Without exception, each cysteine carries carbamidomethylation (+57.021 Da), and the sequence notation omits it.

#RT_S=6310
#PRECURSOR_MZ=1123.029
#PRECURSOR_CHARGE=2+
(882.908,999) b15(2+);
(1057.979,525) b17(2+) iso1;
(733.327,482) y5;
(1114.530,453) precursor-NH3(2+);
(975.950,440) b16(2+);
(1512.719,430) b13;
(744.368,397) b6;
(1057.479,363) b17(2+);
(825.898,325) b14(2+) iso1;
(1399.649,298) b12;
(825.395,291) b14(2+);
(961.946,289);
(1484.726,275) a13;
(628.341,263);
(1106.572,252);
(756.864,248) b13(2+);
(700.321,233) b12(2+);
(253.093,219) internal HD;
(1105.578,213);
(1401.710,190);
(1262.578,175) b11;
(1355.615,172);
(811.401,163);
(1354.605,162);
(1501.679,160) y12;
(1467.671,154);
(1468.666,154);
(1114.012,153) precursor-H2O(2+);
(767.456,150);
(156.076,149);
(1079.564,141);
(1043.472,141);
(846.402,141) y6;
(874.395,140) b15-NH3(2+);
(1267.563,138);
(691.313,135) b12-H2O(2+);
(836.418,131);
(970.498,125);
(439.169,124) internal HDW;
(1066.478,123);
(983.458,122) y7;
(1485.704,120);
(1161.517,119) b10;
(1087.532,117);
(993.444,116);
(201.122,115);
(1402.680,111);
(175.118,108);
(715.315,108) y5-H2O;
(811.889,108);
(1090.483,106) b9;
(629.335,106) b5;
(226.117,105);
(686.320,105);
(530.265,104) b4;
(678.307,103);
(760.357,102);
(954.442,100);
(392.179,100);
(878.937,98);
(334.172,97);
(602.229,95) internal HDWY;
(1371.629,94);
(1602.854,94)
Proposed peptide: RFPEVDMSQATHIHDWYL
Match confidence: secure
Modifications: none; Elemental formula: C102H145N27O29S; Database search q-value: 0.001; From protein: Opine dehydrogenase domain-containing protein (NEMVEDRAFT_v1g179381, A7RLH1); Organism: Nematostella vectensis; Cleavage: one end was not made by the enzyme; Stretches of unproven order: R1-E4, M7-Q9

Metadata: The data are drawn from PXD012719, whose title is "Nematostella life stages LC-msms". The sample originates from Nematostella vectensis. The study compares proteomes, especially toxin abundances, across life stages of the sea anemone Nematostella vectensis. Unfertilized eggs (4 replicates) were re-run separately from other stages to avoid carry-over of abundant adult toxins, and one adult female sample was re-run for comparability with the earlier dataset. The digest was prepared with trypsin. Instrument: Q Exactive, HCD.